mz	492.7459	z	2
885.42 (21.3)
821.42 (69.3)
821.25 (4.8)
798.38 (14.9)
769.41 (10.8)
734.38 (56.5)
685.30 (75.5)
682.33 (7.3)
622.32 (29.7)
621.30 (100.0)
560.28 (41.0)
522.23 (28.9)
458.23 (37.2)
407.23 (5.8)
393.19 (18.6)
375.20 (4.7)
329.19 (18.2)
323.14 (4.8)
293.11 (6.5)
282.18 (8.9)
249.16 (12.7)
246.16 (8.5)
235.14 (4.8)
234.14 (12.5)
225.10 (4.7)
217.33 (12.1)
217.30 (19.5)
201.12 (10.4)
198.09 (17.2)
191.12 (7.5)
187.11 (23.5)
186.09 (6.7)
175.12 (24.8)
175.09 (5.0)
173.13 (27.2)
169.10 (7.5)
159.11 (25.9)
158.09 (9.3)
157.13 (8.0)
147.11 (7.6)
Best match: VSIYEAM[Oxidation]R
Chance of being right: 0.99
Modified residues: oxidation on M7 | Chemical formula: C42H69N11O14S | Theoretical neutral mass: 983.4746 Da | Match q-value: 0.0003 | Taxon: Homo sapiens | Precursor neutral mass: 983.477 Da | Stretches of unproven order: A6-M7
Assignments:
- 158.09: y1-NH3
- 159.11: a2
- 169.10: b2-H2O
- 175.12: y1
- 187.11: b2
- 282.18: b3-H2O
- 329.19: y3-CH4SO
- 393.19: y3
- 458.23: y4-CH4SO
- 522.23: y4
- 621.30: y5-CH4SO
- 685.30: y5
- 734.38: y6-CH4SO
- 798.38: y6
- 821.42: y7-CH4SO
- 885.42: y7

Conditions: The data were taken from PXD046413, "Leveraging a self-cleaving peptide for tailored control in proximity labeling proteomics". Species sampled: Homo sapiens. The sample was digested using trypsin. Instrument: Q Exactive HF. These are deconvoluted peaks, so an ion of higher charge, the precursor included, can appear at its 1+ m/z.